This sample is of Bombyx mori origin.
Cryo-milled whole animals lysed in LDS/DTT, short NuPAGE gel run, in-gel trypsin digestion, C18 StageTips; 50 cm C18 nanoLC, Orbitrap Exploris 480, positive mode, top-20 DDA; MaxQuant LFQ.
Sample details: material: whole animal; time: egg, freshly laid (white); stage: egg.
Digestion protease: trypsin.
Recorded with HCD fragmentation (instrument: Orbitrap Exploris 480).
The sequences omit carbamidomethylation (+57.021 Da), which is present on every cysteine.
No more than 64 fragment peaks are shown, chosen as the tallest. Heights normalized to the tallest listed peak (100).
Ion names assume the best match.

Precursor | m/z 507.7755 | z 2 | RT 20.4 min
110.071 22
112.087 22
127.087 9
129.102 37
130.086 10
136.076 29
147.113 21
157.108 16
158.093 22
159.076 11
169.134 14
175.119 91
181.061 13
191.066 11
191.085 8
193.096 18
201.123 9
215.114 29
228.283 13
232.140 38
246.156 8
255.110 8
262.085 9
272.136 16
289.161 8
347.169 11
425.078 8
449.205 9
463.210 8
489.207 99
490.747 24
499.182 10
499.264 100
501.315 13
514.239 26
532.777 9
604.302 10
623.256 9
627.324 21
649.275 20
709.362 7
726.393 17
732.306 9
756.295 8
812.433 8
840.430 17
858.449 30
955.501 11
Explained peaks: y1 at 175.119 | y2 at 289.161 | y4 at 501.315 | y7 at 858.449 | b4 at 514.239 | b5 at 627.324 | b6 at 726.393 | b7 at 840.430 | y1-18 at 157.108 | y1-17 at 158.093 | y2-17 at 272.136 | b6-17 at 709.362 | precursor-17^2 at 499.264 | imm R-17 at 112.087
Interpretation: RNNEIVNR
How sure: very high
Modified residues: none | Elemental formula: C40H71N17O14 | Mass error: -0.2 ppm | Matched intensity: 42% | Bond coverage: 5 of 7 | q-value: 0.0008 | Source protein: Coiled-coil domain-containing protein 25 (692794, Q2F6C5) | Protein positions: 124-131 | Taxon: Bombyx mori | Neutral mass: 1013.536 Da | Order taken from the database: N2-E4